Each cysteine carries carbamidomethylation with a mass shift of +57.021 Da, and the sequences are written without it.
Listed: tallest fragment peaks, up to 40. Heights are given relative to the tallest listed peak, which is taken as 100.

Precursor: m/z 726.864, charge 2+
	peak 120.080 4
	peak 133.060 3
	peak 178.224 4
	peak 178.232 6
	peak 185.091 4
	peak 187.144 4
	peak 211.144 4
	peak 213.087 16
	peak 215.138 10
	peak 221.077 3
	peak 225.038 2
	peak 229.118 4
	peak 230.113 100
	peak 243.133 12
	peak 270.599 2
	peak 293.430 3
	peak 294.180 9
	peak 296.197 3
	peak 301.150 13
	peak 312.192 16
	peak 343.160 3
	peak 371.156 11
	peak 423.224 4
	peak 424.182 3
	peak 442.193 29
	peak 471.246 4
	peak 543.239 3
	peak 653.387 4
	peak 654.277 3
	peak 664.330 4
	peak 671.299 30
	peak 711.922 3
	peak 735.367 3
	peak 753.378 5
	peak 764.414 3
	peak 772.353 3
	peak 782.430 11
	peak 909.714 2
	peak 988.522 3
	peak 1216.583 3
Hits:
1. ELVEPLTPSGEAPN (prob. 99%)
Calculated mass: 1451.7144 Da
Bond coverage: 7 of 13
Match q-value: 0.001
Organism: Homo sapiens
Observed mass: 1451.713 Da
Residues whose order the peaks leave open: E1-L2, V3-E4, P5-L6, P8-E11
Labelled peaks: 230.113 y2, 671.299 y7, 442.193 internal PSGEA, 213.087 y2-NH3, 312.192 internal PLT, 301.150 y3, 243.133 b2, 371.156 internal PSGE, 782.430 b7, 215.138 a2, 294.180 internal PLT-H2O, 471.246 b4, 185.091 internal PS, 229.118 internal VE, 211.144 internal PL, 772.353 y8, 654.277 y7-NH3, 764.414 b7-H2O, 133.060 y1, 343.160 internal TPSG

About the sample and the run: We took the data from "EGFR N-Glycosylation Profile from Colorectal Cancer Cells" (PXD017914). The sample originates from Homo sapiens. Digestion enzyme: trypsin. Mass spectrometer: Orbitrap Fusion. Fragmentation method: HCD.